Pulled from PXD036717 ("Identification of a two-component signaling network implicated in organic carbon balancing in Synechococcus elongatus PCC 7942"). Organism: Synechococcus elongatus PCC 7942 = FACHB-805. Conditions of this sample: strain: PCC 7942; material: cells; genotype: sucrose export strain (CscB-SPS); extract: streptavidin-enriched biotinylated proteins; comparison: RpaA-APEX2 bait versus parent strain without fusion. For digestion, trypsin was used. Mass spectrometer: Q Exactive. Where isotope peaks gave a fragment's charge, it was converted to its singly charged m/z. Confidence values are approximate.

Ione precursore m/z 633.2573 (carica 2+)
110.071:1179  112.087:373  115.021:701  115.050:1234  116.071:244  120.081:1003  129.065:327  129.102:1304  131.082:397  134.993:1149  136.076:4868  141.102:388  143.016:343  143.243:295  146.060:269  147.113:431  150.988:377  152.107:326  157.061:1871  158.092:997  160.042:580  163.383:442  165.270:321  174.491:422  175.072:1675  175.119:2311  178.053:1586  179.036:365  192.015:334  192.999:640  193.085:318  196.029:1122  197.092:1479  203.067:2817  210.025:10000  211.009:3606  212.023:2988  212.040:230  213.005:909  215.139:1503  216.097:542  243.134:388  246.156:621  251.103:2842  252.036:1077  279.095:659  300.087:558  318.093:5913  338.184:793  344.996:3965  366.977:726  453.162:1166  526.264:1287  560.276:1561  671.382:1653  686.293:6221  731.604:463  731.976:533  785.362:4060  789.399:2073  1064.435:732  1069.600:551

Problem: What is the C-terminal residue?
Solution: Arginine, written R.

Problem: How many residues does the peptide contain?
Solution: It contains 10 residues.

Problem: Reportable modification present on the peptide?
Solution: Yes, it is modified: carbamidomethylation on C6.

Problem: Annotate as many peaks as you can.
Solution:
175.119,y1
338.184,y2
526.264,y4
686.293,y5
785.362,y6
203.067,b2
318.093,b3
158.092,y1-NH3
300.087,b3-H2O
175.072,a2
112.087,R-NH3 immonium
136.076,Y immonium

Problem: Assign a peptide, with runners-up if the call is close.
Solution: SDDYVC[Carbamidomethyl]STYR (prob. 99%)

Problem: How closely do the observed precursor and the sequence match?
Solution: Using the theoretical m/z of 633.2588, one obtains an error of -2.3 ppm.

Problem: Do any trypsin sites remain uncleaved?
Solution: Missed cleavages: none.